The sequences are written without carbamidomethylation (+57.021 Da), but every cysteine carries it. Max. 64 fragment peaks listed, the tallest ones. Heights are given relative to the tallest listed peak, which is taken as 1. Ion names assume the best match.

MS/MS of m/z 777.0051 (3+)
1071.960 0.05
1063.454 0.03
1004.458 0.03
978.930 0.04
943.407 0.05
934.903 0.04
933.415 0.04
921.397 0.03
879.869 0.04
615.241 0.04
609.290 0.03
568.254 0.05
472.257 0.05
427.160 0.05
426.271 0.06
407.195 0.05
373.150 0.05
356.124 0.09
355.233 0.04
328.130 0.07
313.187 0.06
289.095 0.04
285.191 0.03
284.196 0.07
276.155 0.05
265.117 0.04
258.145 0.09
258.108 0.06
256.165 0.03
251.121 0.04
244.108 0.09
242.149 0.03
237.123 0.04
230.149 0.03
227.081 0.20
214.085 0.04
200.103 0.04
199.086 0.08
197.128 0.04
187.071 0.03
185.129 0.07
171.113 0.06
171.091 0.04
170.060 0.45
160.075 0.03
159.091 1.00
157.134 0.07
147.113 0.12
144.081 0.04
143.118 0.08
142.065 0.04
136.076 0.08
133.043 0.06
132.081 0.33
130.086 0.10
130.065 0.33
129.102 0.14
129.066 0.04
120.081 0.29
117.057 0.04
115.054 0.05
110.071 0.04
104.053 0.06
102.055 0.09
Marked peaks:
102.055	imm(E)
104.053	imm(M)
120.081	imm(F)
129.102	y1-H2O
130.086	y1-NH3
136.076	imm(Y)
147.113	y1
159.091	imm(W)
200.103	internal-AGA
244.108	b2
258.108	internal-GEA
258.145	y2-H2O
276.155	y2
373.150	b3
407.195	y3
609.290	y5
934.903	y17-NH3^2
943.407	y17^2
978.930	y18^2
1063.454	y20-NH3^2
1071.960	y20^2
Putative peptide: WGEAGAEYVVESTGVFTTMEK plus a calcium ion in place of two protons (+37.947 Da), site not determined
Estimated confidence: toss-up

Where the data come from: The specimen is from Mus musculus. Recorded for this sample: strain: mdxmTR; material: skeletal muscle. The proteins underwent trypsin digestion. Acquisition instrument: Q Exactive.